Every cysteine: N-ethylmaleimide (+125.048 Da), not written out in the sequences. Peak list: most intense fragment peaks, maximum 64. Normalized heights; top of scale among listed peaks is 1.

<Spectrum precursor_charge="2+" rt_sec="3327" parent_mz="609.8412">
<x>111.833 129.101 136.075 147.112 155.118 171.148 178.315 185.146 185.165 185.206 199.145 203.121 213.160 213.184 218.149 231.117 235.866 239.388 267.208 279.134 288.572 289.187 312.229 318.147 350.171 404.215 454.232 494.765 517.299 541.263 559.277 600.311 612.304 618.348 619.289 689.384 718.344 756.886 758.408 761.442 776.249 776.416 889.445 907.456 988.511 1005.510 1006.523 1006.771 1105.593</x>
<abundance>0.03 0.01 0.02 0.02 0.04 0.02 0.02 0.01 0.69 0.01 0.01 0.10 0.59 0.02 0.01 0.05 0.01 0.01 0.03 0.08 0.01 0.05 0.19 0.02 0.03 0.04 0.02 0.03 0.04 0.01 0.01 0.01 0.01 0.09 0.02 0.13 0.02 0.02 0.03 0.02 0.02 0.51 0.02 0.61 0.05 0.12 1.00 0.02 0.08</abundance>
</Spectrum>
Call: IVVMSATLDAAK - 99%
Mods: none; Elemental formula: C53H95N13O17S; Explained intensity: 88%; Cleavages seen: 11 of 11; Precursor neutral mass: 1217.668 Da; Stretches of unproven order: none
Assignments:
| m/z | ion |
|---|---|
| 129.101 | y1-H2O |
| 147.112 | y1 |
| 171.148 | internal VV-CO |
| 185.165 | a2 |
| 199.145 | internal VV |
| 203.121 | internal VM-CO |
| 213.160 | b2 |
| 218.149 | y2 |
| 231.117 | internal VM |
| 289.187 | y3 |
| 312.229 | b3 |
| 318.147 | internal VMS |
| 404.215 | y4 |
| 454.232 | y9^2 |
| 494.765 | y10-H2O^2 |
| 517.299 | y5 |
| 618.348 | y6 |
| 689.384 | y7 |
| 758.408 | y8-H2O |
| 776.416 | y8 |
| 889.445 | y9-H2O |
| 907.456 | y9 |
| 988.511 | y10-H2O |
| 1006.523 | y10 |
| 1105.593 | y11 |

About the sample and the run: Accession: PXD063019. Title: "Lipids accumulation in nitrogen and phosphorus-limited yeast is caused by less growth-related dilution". The study covers Yarrowia lipolytica and Rhodotorula toruloides. Sample details: strain: IFO0880; material: cells; method: label-free data-dependent acquisition, Orbitrap Fusion Lumos. Proteins were cut into peptides with trypsin. Acquired with HCD fragmentation.